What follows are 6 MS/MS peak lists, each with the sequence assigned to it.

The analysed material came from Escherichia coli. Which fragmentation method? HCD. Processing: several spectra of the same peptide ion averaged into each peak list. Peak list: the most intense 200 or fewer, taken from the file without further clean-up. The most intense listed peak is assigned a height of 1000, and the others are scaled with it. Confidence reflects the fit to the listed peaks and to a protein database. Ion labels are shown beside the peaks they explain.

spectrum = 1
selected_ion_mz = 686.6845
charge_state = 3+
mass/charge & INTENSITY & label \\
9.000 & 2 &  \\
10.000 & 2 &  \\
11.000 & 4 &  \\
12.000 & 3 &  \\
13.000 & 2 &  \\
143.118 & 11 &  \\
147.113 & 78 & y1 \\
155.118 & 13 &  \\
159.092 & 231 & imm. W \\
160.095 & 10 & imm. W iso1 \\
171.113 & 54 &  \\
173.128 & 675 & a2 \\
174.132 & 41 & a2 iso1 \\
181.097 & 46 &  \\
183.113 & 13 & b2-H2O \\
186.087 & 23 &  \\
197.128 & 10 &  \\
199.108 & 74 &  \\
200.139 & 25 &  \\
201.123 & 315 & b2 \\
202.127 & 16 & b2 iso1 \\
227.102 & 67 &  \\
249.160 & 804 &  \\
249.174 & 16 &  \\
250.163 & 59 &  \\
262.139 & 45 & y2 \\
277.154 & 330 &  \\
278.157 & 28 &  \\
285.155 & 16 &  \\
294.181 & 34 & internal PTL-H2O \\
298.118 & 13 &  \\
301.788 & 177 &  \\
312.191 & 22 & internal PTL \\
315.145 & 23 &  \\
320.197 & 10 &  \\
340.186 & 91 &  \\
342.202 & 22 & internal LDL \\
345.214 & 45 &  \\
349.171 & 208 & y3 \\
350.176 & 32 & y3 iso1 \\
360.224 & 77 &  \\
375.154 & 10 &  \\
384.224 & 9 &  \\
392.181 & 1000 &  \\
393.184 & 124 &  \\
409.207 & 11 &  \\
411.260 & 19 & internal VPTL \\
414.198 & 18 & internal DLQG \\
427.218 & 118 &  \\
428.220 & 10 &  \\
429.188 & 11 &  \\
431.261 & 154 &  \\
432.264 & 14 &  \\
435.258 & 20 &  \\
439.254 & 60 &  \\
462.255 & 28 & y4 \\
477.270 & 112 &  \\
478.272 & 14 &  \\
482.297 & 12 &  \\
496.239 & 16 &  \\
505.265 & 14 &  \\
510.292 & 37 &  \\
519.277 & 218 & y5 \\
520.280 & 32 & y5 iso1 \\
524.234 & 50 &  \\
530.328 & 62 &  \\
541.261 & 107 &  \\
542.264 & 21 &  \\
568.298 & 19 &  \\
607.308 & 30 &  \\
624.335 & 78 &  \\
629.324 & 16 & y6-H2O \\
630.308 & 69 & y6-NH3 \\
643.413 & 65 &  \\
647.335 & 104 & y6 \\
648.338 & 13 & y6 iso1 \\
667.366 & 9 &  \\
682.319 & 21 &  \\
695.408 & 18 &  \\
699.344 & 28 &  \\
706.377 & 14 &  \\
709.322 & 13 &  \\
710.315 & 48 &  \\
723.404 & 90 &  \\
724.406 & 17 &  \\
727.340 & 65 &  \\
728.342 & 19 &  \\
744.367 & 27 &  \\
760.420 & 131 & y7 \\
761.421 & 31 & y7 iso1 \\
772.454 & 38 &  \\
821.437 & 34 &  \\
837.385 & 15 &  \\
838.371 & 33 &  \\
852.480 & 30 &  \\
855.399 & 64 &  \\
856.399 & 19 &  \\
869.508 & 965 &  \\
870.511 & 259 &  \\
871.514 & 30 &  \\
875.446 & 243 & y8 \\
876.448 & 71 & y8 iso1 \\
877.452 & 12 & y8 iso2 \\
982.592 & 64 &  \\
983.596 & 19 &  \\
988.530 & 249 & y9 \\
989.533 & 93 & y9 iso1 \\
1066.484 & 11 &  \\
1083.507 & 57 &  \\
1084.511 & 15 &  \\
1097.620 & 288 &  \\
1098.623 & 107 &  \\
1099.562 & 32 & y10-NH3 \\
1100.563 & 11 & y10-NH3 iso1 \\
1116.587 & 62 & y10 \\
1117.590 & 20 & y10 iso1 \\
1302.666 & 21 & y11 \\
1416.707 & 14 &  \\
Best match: TVPTLEN[+0.9840]WQLDLQGISDK (99%)
Cleavages seen: 12 of 17

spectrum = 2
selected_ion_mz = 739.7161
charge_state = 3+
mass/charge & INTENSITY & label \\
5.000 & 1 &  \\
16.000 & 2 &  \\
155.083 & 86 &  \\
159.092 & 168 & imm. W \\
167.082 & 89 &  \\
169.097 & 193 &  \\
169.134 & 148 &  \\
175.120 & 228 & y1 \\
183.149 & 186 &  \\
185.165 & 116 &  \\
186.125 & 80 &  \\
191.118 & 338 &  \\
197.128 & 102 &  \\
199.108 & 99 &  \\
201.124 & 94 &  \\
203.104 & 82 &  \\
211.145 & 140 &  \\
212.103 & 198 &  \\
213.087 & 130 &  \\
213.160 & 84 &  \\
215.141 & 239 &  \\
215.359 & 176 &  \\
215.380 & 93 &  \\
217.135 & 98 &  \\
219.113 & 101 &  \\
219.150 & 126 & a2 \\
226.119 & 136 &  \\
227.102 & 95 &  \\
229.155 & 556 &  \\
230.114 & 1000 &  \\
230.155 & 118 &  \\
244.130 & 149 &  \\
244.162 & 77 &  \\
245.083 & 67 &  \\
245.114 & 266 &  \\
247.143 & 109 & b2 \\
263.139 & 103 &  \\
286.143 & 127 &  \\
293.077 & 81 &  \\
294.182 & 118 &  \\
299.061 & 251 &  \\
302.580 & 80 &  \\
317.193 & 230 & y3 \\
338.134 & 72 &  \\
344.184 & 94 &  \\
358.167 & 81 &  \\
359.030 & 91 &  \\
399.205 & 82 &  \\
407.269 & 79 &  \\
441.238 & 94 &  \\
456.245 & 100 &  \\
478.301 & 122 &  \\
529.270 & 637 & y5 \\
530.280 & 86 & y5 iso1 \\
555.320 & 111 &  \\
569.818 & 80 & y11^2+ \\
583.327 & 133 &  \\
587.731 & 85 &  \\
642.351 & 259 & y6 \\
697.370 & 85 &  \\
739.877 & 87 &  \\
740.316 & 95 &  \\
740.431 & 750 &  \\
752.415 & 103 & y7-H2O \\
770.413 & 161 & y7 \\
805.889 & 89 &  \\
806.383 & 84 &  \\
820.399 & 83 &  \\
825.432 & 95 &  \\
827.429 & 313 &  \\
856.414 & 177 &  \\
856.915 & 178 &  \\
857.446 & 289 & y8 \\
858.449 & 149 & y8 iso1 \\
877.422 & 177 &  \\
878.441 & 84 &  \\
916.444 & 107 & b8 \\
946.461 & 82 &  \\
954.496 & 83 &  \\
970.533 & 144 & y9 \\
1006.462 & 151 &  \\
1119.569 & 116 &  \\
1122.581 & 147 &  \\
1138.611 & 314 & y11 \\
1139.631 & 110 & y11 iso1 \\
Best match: VFGDWPTIYPALSQLPDAAR (99%)
Cleavages seen: 10 of 19

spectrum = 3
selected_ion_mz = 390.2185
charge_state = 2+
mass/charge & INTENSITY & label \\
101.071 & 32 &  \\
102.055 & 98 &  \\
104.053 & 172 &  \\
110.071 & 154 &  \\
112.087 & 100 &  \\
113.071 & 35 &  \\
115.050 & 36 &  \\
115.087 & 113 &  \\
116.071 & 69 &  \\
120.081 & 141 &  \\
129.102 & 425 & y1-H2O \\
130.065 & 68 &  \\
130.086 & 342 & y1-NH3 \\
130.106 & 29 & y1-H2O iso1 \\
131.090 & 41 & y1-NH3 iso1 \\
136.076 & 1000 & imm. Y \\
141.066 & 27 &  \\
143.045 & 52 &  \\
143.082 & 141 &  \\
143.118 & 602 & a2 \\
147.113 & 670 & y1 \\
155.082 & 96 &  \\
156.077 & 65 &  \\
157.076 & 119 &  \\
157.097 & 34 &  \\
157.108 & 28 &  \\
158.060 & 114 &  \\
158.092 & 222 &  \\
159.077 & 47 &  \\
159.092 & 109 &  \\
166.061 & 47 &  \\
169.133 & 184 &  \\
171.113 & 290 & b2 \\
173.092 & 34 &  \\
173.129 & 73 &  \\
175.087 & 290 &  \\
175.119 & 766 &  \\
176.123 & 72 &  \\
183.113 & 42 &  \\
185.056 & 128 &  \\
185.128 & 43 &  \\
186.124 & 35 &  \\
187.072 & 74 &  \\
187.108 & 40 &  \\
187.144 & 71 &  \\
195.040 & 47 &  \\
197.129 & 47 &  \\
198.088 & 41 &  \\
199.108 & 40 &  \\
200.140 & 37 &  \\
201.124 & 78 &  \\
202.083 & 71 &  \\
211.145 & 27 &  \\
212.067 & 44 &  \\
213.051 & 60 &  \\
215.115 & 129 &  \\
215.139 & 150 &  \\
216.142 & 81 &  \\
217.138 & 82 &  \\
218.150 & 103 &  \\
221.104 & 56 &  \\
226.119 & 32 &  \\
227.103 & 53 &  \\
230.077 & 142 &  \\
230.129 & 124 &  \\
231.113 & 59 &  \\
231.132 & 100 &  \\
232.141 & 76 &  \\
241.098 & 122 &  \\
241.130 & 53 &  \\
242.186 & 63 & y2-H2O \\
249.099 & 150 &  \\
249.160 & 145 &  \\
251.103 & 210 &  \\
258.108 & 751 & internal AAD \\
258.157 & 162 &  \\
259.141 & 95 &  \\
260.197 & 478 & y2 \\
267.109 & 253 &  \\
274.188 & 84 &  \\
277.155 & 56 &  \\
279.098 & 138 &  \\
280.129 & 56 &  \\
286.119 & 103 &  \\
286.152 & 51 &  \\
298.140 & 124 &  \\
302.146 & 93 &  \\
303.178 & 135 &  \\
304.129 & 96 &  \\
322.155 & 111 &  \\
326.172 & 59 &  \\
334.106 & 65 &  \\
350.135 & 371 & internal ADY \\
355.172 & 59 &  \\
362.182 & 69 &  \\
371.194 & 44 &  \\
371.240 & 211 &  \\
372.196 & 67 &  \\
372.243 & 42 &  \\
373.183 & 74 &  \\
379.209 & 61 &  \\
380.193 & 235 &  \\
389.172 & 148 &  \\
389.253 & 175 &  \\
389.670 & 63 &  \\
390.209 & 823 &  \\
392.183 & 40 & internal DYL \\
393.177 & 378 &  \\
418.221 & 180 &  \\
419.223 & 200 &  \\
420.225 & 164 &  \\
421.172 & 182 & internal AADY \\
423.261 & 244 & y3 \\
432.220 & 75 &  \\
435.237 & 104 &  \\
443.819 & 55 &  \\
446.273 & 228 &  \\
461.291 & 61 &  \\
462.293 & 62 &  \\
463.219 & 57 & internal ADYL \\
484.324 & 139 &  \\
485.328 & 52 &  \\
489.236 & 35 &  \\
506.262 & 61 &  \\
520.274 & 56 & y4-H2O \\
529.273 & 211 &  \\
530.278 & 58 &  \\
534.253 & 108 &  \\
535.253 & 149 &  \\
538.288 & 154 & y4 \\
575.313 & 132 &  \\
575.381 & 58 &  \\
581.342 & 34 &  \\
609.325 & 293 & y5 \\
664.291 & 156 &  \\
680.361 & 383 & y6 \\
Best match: VAADYLK (99%)
Cleavages seen: 6 of 6

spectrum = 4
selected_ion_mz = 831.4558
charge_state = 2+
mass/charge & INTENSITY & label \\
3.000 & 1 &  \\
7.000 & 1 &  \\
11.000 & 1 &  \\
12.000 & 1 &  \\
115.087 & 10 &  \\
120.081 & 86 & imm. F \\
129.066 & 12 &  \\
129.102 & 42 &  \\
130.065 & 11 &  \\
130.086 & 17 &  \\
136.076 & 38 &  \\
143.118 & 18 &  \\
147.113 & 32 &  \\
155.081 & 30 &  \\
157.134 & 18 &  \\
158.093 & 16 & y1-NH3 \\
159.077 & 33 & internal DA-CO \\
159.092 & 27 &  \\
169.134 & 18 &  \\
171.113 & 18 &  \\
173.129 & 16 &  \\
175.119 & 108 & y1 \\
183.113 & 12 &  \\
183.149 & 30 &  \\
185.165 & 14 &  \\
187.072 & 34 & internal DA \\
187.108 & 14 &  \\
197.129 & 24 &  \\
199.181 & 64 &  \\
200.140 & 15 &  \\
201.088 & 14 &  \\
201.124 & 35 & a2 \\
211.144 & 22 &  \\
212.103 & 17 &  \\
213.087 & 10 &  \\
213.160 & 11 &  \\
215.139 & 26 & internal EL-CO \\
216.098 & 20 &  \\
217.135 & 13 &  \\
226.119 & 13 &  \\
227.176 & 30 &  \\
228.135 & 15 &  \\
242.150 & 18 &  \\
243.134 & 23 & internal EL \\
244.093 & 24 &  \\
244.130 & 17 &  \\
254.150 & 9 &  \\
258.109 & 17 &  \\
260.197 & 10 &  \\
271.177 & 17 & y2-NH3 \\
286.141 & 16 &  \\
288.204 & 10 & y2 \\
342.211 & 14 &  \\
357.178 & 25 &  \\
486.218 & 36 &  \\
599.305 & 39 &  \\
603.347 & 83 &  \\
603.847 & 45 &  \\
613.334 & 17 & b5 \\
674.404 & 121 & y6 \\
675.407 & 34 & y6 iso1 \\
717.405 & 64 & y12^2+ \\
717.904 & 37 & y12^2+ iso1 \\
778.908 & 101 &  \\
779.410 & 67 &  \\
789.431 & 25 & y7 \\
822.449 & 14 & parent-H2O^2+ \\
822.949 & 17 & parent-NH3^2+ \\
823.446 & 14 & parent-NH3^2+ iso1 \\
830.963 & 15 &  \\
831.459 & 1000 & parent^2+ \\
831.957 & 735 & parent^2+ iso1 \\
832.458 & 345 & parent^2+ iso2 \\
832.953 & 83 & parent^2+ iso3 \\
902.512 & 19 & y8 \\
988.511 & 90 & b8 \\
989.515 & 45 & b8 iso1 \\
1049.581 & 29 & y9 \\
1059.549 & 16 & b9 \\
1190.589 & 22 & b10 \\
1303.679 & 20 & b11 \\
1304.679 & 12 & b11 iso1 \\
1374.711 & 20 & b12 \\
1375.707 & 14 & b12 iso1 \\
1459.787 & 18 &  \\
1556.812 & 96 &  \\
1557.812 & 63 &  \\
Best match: VELDRFIDAMLAIR (99%)
Cleavages seen: 10 of 13

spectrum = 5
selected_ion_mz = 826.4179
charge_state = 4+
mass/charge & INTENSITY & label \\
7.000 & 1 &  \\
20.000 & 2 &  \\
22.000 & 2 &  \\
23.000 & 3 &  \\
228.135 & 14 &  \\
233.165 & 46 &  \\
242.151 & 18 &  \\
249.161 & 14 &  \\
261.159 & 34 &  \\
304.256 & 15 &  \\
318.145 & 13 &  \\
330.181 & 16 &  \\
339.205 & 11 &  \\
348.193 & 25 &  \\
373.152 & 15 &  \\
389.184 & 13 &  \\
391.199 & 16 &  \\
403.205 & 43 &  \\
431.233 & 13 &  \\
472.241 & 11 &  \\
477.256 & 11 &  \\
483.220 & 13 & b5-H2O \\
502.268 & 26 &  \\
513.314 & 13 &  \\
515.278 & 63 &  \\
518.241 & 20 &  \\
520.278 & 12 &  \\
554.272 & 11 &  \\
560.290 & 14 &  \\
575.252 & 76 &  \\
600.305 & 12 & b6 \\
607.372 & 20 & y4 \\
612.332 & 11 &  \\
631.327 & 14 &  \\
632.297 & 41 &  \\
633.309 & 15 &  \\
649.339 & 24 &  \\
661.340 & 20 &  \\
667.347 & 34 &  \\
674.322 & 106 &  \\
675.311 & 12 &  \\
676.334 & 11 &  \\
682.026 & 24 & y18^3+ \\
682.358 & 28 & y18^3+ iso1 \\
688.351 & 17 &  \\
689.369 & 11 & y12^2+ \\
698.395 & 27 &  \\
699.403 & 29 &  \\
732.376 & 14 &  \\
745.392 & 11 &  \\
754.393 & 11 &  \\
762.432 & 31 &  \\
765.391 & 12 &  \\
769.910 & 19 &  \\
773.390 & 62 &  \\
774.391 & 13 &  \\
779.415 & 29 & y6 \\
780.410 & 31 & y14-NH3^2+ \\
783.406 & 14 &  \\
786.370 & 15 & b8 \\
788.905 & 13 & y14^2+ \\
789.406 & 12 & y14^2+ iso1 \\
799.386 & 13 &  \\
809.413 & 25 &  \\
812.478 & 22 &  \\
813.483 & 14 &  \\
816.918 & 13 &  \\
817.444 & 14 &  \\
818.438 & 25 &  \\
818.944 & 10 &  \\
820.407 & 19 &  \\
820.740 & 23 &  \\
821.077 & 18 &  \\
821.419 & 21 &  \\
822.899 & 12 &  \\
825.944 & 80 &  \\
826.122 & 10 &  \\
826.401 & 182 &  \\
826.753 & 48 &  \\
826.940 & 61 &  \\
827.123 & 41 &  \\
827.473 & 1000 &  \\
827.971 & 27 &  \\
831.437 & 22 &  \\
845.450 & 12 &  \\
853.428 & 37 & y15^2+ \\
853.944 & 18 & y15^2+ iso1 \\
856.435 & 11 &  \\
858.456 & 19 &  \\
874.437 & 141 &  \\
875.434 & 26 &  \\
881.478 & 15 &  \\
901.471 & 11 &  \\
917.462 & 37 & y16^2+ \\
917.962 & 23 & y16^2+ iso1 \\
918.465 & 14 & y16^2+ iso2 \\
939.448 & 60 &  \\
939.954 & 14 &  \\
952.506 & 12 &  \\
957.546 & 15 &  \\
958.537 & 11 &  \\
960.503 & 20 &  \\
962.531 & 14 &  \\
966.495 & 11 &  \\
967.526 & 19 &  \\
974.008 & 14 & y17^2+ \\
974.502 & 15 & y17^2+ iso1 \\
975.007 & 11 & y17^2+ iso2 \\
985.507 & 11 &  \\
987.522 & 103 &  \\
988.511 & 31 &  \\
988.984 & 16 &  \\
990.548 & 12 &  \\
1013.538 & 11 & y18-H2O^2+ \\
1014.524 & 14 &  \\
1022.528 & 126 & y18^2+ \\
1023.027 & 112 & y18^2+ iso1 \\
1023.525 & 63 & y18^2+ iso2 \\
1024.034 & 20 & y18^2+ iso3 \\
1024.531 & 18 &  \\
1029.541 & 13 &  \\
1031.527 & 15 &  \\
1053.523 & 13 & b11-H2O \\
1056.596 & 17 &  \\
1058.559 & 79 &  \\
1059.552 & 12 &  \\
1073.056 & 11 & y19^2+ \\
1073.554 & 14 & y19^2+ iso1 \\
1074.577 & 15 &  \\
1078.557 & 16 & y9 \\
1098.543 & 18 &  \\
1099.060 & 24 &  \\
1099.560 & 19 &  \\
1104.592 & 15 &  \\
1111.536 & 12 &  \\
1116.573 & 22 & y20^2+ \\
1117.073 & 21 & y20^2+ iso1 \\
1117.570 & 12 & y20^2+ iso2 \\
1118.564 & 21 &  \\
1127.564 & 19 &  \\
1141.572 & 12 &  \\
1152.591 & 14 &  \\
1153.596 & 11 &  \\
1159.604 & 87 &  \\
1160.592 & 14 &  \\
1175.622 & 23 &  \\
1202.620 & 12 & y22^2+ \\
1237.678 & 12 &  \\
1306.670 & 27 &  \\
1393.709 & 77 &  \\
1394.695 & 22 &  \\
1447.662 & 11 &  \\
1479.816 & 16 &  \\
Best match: VSEQGVGELTASTPLQEQAIADALDGDYRLR (90%)
Cleavages seen: 14 of 30

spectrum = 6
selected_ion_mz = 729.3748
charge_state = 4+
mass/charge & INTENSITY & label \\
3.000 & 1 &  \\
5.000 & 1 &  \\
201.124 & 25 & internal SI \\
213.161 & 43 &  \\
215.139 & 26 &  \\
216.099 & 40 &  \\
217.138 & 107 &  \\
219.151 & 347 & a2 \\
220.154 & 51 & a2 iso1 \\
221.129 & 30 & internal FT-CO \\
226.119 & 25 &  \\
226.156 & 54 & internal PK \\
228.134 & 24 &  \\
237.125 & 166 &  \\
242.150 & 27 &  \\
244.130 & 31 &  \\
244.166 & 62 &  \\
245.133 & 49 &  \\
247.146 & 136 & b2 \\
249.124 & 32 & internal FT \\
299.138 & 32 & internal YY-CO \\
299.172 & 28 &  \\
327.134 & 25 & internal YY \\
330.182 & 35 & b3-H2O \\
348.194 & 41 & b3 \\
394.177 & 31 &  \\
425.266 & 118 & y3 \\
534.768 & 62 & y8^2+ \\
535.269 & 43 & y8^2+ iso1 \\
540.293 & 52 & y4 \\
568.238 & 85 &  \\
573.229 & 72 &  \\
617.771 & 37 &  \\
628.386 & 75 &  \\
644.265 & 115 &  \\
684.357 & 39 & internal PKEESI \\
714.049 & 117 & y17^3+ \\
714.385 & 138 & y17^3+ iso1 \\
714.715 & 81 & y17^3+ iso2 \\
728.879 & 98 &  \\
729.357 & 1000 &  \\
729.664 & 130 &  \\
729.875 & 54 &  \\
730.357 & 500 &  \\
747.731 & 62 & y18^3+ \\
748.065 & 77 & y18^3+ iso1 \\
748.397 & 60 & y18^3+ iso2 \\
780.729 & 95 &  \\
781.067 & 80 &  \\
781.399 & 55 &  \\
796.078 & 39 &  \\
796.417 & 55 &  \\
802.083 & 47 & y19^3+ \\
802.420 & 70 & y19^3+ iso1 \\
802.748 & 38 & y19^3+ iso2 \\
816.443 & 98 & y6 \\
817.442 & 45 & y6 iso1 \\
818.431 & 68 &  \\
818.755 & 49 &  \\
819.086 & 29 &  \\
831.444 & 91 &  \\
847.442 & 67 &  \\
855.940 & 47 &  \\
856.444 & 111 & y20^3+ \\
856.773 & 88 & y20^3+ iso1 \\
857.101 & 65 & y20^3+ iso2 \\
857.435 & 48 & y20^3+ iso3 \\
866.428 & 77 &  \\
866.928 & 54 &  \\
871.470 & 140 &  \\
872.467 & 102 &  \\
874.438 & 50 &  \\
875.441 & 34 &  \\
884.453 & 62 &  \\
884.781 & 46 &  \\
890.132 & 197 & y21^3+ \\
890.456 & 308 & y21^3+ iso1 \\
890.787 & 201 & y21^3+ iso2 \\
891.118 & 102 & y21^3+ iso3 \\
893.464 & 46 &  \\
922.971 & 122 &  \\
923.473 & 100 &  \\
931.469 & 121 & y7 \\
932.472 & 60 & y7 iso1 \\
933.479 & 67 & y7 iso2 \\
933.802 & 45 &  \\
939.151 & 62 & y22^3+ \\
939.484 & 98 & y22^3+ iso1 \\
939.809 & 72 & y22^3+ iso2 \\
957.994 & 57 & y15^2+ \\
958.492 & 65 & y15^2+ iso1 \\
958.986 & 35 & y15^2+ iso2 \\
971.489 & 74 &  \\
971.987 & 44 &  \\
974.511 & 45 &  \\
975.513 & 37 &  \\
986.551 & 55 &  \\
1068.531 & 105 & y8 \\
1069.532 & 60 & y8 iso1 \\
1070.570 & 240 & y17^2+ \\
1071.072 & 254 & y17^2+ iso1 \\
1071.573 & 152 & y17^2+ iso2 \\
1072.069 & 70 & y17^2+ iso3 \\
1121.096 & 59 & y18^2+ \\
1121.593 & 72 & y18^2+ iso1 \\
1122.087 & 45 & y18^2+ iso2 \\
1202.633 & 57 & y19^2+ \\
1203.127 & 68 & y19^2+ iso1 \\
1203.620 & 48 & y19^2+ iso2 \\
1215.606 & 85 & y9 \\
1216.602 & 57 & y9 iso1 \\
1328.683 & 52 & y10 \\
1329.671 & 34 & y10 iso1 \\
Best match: VFTYYTPKEESIKLFHDYLDLHR (99%)
Cleavages seen: 14 of 22